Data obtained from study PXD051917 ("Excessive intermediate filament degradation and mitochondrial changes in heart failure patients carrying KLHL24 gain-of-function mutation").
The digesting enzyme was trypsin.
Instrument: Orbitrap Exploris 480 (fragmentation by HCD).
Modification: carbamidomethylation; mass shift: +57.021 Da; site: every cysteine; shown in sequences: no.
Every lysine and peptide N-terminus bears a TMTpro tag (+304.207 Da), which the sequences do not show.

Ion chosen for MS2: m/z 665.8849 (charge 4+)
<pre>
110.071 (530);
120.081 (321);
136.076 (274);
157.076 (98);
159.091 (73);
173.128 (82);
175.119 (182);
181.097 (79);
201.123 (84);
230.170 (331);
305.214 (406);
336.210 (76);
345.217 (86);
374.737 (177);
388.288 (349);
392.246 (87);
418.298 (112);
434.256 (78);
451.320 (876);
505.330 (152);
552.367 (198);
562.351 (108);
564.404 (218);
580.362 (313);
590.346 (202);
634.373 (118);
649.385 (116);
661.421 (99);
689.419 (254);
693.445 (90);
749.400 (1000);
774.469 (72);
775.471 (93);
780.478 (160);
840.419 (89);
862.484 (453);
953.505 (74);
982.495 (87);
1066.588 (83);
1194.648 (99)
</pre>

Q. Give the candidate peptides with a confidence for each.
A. SLEDLLSEKQESLEK - confident, 99%

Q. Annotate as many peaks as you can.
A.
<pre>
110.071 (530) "?";
120.081 (321) "?";
136.076 (274) "?";
157.076 (98) "?";
159.091 (73) "?";
173.128 (82) "LS-CO internal";
175.119 (182) "?";
181.097 (79) "?";
201.123 (84) "LS internal";
230.170 (331) "?";
305.214 (406) "cleaved tag";
336.210 (76) "?";
345.217 (86) "?";
374.737 (177) "?";
388.288 (349) "?";
392.246 (87) "b1";
418.298 (112) "?";
434.256 (78) "?";
451.320 (876) "y1";
505.330 (152) "b2";
552.367 (198) "?";
562.351 (108) "y2-H2O";
564.404 (218) "?";
580.362 (313) "y2";
590.346 (202) "?";
634.373 (118) "b3";
649.385 (116) "SEK internal";
661.421 (99) "?";
689.419 (254) "?";
693.445 (90) "y3";
749.400 (1000) "b4";
774.469 (72) "?";
775.471 (93) "?";
780.478 (160) "y4";
840.419 (89) "?";
862.484 (453) "b5";
953.505 (74) "?";
982.495 (87) "?";
1066.588 (83) "?";
1194.648 (99) "?"
</pre>

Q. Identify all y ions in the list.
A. y1, y2, y3 and y4.

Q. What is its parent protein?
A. Microtubule-associated tumor suppressor 1 (MTUS1, Q9ULD2), residues 1083 to 1097.

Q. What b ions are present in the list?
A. b1, b2, b3, b4 and b5.